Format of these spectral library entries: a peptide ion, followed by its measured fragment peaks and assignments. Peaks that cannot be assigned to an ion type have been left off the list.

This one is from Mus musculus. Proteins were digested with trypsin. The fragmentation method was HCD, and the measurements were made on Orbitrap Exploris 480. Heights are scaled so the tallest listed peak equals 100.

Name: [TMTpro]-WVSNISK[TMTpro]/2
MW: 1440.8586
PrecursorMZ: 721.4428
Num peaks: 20
159.093 5 imm W
305.217 38 whole tag
451.324 35 y1
463.303 43 a1
491.298 100 b1
538.357 60 y2
562.371 11 a2
590.367 65 b2
651.442 19 y3
677.400 27 b3
763.450 9 a4
765.487 24 y4
773.433 9 b4-H2O
791.445 61 b4
852.518 68 y5
876.533 19 a5
904.529 42 b5
951.589 43 y6
973.553 5 b6-H2O
991.563 14 b6
How sure: very strong

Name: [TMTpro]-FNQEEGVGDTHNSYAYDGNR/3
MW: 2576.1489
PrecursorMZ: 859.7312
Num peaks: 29
136.077 6 imm Y
175.121 24 y1
211.121 7 TH-CO internal
239.116 13 TH internal
252.111 8 HN internal
305.217 10 whole tag
346.186 100 y3
452.287 28 b1
461.215 10 y4
566.331 22 b2
624.278 11 y5
694.391 32 b3
695.317 28 y6
823.434 27 b4
945.415 33 y8
952.480 18 b5
1009.499 37 b6
1042.437 10 y9-NH3
1059.458 55 y9
1080.574 6 a7
1108.570 7 b7
1109.575 10 b7 isotope
1179.494 6 y10-NH3
1196.520 16 y10
1280.622 15 b9
1297.565 11 y11
1298.570 17 y11 isotope
1469.615 14 y13
1470.618 21 y13 isotope
How sure: very strong

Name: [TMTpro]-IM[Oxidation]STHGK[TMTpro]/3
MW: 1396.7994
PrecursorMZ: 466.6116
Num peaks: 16
305.217 23 whole tag
323.207 32 y3++
390.307 33 a1
418.302 49 b1
445.279 16 p-CH4SO+++
451.323 32 y1
501.340 13 b2-CH4SO
508.346 100 y2
565.340 10 b2
588.372 14 b3-CH4SO
645.406 26 y3
652.372 9 b3
689.421 21 b4-CH4SO
753.420 10 b4
833.488 6 y5
916.523 6 y6-CH4SO
How sure: very strong

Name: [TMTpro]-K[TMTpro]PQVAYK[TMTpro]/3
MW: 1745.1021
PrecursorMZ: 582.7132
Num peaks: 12
136.077 17 imm Y
305.217 51 whole tag
325.190 14 PQV internal
369.264 29 b1++
451.324 59 y1
481.822 30 b3++
531.357 20 b4++
614.389 44 y2
685.427 53 y3
737.523 31 b1
784.496 29 y4
1009.612 100 y6
How sure: very strong